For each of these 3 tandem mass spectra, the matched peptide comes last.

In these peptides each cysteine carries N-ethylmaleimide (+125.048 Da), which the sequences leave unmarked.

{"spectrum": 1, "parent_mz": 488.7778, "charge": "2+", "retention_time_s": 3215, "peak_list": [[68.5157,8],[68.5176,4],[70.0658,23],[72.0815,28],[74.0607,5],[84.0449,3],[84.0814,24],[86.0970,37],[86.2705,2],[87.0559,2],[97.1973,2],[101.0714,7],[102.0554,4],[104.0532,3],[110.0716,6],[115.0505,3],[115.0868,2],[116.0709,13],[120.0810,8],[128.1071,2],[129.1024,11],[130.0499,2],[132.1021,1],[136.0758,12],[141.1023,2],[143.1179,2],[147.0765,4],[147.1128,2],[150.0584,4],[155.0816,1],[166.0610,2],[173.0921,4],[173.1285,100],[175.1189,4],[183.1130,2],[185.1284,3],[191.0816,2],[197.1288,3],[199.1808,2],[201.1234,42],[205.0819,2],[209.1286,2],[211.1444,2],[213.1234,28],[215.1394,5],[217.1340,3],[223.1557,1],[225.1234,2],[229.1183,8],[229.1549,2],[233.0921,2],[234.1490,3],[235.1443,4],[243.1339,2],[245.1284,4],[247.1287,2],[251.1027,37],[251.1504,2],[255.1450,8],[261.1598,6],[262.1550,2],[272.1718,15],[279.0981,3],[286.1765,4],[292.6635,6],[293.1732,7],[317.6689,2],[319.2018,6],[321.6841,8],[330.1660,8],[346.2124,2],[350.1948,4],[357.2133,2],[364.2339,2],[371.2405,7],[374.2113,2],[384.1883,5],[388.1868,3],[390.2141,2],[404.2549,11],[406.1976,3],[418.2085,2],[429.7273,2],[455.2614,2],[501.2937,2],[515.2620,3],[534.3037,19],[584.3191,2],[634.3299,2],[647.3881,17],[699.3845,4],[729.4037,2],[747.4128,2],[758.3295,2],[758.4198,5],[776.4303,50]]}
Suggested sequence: TVELYVPR
Est. probability: 0.99
Annotation: [(70.07, "imm(P)"), (72.08, "imm(V)"), (74.06, "a(1)"), (84.04, "imm(E-H2O)"), (86.10, "imm(L/I)"), (102.06, "imm(E)"), (136.08, "imm(Y)"), (173.13, "a(2)"), (175.12, "y(1)"), (183.11, "b(2)-H2O"), (197.13, "internal VP"), (201.12, "b(2)"), (215.14, "internal EL-CO"), (225.12, "internal EL-H2O"), (229.12, "internal VE"), (243.13, "internal EL"), (255.15, "y(2)-NH3"), (272.17, "y(2)"), (330.17, "b(3)"), (371.24, "y(3)"), (388.19, "internal ELY-H2O"), (406.20, "internal ELY"), (534.30, "y(4)"), (647.39, "y(5)"), (758.42, "y(6)-H2O"), (776.43, "y(6)")]

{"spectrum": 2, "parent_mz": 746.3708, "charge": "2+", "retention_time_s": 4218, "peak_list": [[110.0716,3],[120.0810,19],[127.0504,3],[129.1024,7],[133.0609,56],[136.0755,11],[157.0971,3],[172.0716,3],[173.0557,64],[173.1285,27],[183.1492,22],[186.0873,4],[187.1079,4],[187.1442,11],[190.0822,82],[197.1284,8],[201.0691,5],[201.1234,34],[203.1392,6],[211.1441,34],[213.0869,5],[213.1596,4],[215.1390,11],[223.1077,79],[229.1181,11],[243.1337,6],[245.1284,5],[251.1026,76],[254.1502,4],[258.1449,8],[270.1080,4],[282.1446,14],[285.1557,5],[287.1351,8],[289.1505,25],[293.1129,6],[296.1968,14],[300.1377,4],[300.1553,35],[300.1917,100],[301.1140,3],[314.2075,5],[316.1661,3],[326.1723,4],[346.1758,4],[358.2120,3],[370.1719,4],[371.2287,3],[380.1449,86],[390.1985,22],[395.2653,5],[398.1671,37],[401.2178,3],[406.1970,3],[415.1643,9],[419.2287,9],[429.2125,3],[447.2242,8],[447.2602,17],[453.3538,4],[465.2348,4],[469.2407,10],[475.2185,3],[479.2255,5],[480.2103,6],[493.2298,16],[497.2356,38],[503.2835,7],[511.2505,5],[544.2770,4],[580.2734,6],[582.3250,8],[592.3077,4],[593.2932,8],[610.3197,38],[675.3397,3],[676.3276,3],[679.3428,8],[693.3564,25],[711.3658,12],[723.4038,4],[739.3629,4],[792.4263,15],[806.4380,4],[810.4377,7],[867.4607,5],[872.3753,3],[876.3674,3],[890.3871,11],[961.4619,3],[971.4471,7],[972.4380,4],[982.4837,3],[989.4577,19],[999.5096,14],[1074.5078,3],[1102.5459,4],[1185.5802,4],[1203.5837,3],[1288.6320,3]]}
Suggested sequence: SYELPDGQVITVGN
Est. probability: 0.99
Annotation: [(129.10, "internal VG-CO"), (133.06, "y(1)"), (136.08, "imm(Y)"), (157.10, "internal VG"), (172.07, "y(2)-H2O"), (173.06, "y(2)-NH3"), (173.13, "internal TV-CO"), (183.15, "internal LP-CO"), (186.09, "internal GQ"), (187.14, "internal IT-CO"), (190.08, "y(2)"), (197.13, "internal IT-H2O"), (201.12, "internal TV"), (211.14, "internal LP"), (213.09, "internal PD"), (213.16, "internal VI"), (215.14, "internal IT"), (223.11, "a(2)"), (243.13, "internal EL"), (251.10, "b(2)"), (258.14, "internal TVG"), (270.11, "internal PDG"), (285.16, "internal GQV"), (289.15, "y(3)"), (293.11, "internal YE"), (296.20, "internal VIT-H2O"), (301.11, "internal DGQ"), (314.21, "internal VIT"), (326.17, "internal LPD"), (371.23, "internal ITVG"), (380.14, "b(3)"), (390.20, "y(4)"), (398.17, "internal PDGQ"), (406.20, "internal YEL"), (465.23, "a(4)"), (475.22, "b(4)-H2O"), (493.23, "b(4)"), (497.24, "internal PDGQV"), (503.28, "y(5)"), (610.32, "internal PDGQVI"), (872.38, "b(8)-H2O"), (890.39, "b(8)"), (961.46, "a(9)"), (971.45, "b(9)-H2O"), (972.44, "b(9)-NH3"), (982.48, "y(10)-NH3"), (989.46, "b(9)"), (999.51, "y(10)"), (1102.55, "b(10)"), (1185.58, "b(11)-H2O"), (1203.58, "b(11)")]

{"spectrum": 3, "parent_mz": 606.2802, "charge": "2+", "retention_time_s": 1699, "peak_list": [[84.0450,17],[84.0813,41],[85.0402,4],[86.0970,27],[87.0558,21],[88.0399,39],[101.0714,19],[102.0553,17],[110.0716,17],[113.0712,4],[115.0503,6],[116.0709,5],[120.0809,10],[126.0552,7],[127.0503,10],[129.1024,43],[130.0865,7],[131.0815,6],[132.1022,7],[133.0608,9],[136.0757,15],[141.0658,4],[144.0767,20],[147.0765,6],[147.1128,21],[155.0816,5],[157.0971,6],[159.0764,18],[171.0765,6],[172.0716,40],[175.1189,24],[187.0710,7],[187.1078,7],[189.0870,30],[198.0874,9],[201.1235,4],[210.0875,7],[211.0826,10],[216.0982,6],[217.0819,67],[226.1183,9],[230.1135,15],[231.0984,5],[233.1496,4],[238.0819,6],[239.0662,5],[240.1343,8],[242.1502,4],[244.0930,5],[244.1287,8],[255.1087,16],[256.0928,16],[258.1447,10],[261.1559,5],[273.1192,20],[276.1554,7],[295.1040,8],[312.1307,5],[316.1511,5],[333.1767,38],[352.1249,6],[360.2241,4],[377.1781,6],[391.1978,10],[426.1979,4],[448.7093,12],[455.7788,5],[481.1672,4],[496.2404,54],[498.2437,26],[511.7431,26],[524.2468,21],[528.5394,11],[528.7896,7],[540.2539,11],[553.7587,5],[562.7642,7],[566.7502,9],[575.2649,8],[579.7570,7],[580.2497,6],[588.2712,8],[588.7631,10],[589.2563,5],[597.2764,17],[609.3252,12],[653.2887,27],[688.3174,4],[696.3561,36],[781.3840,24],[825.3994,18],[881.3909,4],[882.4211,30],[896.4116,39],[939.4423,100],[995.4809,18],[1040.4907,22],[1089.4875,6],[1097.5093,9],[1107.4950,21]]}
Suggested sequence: NGTGGESIYGEK
Est. probability: 0.99
Annotation: [(84.05, "imm(E-H2O)"), (84.08, "imm(K-NH3)"), (86.10, "imm(L/I)"), (87.06, "a(1)"), (102.06, "imm(E)"), (115.05, "internal GG"), (129.10, "y(1)-H2O"), (130.09, "y(1)-NH3"), (131.08, "internal GT-CO"), (136.08, "imm(Y)"), (141.07, "internal GT-H2O"), (144.08, "a(2)"), (147.11, "y(1)"), (159.08, "internal GT"), (172.07, "b(2)"), (187.07, "internal GE"), (189.09, "internal ES-CO"), (198.09, "internal GTG-H2O"), (201.12, "internal SI"), (216.10, "internal GTG"), (217.08, "internal ES"), (244.09, "internal GGE"), (255.11, "b(3)-H2O"), (256.09, "b(3)-NH3"), (258.14, "y(2)-H2O"), (273.12, "b(3)"), (276.16, "y(2)"), (312.13, "b(4)-H2O"), (316.15, "y(3)-NH3"), (333.18, "y(3)"), (496.24, "y(4)"), (511.74, "y(10)-H2O²⁺"), (540.25, "y(11)-H2O²⁺"), (597.28, "prec-H2O²⁺"), (609.33, "y(5)"), (696.36, "y(6)"), (825.40, "y(7)"), (882.42, "y(8)"), (939.44, "y(9)"), (1040.49, "y(10)"), (1097.51, "y(11)")]

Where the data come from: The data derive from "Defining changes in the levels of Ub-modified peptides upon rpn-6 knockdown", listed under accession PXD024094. Taxonomy: Caenorhabditis elegans. Worms lysed in urea, trypsin digested, diGly (K-ε-GG) antibody enrichment of Ub-peptides, C18 StageTip cleanup, label-free LC-MS/MS on Q Exactive Plus. Experimental condition: material: whole worms; genotype: wild type; time: day 5 of adulthood; extract: diGly (K-ε-GG) peptide enrichment; treatment: vector RNAi (control). Digestion of the proteins employed trypsin. Dissociation method: HCD.